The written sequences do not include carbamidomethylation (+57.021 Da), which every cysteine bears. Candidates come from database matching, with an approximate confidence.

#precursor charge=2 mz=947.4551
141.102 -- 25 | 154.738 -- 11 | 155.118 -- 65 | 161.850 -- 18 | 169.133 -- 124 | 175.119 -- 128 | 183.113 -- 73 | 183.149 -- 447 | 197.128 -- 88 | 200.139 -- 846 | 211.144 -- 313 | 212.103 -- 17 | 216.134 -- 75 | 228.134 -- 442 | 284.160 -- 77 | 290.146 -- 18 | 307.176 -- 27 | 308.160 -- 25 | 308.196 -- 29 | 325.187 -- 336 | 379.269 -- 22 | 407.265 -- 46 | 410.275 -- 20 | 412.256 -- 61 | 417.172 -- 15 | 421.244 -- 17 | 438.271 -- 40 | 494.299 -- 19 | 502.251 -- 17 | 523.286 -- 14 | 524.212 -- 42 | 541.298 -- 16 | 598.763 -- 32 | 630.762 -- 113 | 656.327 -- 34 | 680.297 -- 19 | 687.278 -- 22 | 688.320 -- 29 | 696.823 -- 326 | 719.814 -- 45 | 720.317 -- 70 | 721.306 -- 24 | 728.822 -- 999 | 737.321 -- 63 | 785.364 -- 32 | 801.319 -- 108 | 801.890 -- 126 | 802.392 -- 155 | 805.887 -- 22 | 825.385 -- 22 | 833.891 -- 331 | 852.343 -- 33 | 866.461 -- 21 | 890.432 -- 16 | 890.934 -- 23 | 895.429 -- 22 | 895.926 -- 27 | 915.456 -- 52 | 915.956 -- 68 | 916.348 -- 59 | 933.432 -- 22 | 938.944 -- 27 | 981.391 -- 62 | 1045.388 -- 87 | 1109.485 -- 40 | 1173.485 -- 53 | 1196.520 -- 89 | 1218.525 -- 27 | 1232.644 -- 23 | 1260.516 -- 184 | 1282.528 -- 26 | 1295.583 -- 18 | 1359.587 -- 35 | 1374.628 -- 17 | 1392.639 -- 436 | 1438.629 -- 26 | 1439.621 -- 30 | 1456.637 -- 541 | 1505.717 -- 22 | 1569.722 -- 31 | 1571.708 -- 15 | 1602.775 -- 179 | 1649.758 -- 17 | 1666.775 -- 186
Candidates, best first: {"NIPIPVSKEDNYSM(ox)DR": "99%"}
PTMs: oxidation on M14
Formula: C80H128N22O29S
Calculated mass: 1892.8938 Da
Precursor error: +1.0 ppm
Matched intensity: 94%
Backbone bonds with an ion: 14 of 15
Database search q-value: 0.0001
Source protein: Argininosuccinate synthase (argG, A3DBU1)
Location: 165-180
Taxon: Acetivibrio thermocellus
Measured neutral mass: 1892.896 Da
Marked peaks: 169.133 = int(PV-CO); 175.119 = y1; 183.149 = int(IP-CO); 197.128 = int(PV); 200.139 = a2; 211.144 = int(IP); 216.134 = int(SK); 228.134 = b2; 284.160 = int(PVS); 290.146 = y2; 307.176 = b3-H2O; 308.160 = b3-NH3; 308.196 = int(PIP); 325.187 = b3; 407.265 = int(PIPV); 410.275 = a4; 412.256 = int(PVSK); 421.244 = b4-NH3; 438.271 = b4; 494.299 = int(PIPVS); 524.212 = y4; 541.298 = int(PVSKE); 598.763 = y10-CH4SO++; 630.762 = y10++; 656.327 = int(PVSKED); 680.297 = y11++; 687.278 = y5; 696.823 = y12-CH4SO++; 719.814 = y12-H2O++; 720.317 = y12-H2O++ isotope; 728.822 = y12++; 737.321 = y6-CH4SO; 785.364 = y13++; 801.319 = y6; 801.890 = y14-CH4SO++; 802.392 = y14-CH4SO++ isotope; 825.385 = y14-NH3++; 833.891 = y14++; 852.343 = y7-CH4SO; 890.432 = y15++; 890.934 = y15++ isotope; 915.456 = precursor-CH4SO++; 915.956 = precursor-CH4SO++ isotope; 916.348 = y7; 938.944 = precursor-NH3++; 981.391 = y8-CH4SO; 1045.388 = y8; 1109.485 = y9-CH4SO; 1173.485 = y9; 1196.520 = y10-CH4SO; 1260.516 = y10; 1295.583 = y11-CH4SO; 1359.587 = y11; 1392.639 = y12-CH4SO; 1438.629 = y12-H2O; 1439.621 = y12-NH3; 1456.637 = y12; 1505.717 = y13-CH4SO; 1569.722 = y13; 1602.775 = y14-CH4SO; 1649.758 = y14-NH3; 1666.775 = y14

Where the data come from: The sample: organism: SEM1b microbial consortium (Ruminiclostridium thermocellum, Coprothermobacter proteolyticus, Methanothermobacter thermautotrophicus and others); material: cells from culture; medium: spruce cellulose medium; time: 23 h. The proteins were cleaved with trypsin. MS/MS on Q Exactive, fragmentation by HCD.